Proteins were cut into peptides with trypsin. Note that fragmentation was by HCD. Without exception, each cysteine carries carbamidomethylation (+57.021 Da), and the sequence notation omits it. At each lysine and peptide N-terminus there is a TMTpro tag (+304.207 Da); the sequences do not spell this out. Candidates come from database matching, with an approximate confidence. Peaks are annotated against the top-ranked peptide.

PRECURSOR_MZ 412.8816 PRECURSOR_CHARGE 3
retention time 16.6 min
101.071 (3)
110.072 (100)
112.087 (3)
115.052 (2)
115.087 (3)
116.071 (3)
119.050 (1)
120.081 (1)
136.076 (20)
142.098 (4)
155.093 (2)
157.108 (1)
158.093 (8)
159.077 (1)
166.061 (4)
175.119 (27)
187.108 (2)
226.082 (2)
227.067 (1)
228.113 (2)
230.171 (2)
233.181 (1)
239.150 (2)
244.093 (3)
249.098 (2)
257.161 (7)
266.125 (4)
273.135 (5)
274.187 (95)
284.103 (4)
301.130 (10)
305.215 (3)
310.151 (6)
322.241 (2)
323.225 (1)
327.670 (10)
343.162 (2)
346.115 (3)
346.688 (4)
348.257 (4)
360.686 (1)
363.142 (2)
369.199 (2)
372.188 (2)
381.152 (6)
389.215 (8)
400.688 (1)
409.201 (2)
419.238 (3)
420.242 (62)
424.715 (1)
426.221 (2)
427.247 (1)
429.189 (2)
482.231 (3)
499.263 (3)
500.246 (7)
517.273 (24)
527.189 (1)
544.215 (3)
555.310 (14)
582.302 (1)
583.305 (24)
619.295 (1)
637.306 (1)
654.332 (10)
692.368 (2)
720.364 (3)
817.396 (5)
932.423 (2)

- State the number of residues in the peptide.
  The peptide is 7 residues long.

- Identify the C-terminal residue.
  Arginine (R).

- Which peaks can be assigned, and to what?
  175.12 = y1, 274.19 = y2, 389.22 = y3, 517.27 = y4, 654.33 = y5, 327.67 = y5 2+, 817.40 = y6, 409.20 = y6 2+, 273.14 = y6 3+, 420.24 = b1, 583.31 = b2, 720.36 = b3, 360.69 = b3 2+, 424.72 = b4 2+, 482.23 = b5 2+, 157.11 = y1-H2O, 158.09 = y1-NH3, 257.16 = y2-NH3, 372.19 = y3-NH3, 499.26 = y4-H2O, 500.25 = y4-NH3, 637.31 = y5-NH3, 400.69 = y6-NH3 2+, 555.31 = a2, 692.37 = a3, 244.09 = internal QD, 266.13 = internal HQ, 301.13 = internal YH, 343.16 = internal QDV, 381.15 = internal HQD, 429.19 = internal YHQ, 544.22 = internal YHQD, 101.07 = Imm-Q, 110.07 = Imm-H, 112.09 = Imm-R-NH3, 136.08 = Imm-Y, 305.22 = tag ion

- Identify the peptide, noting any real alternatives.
  DYHQDVR [very strong, 99%]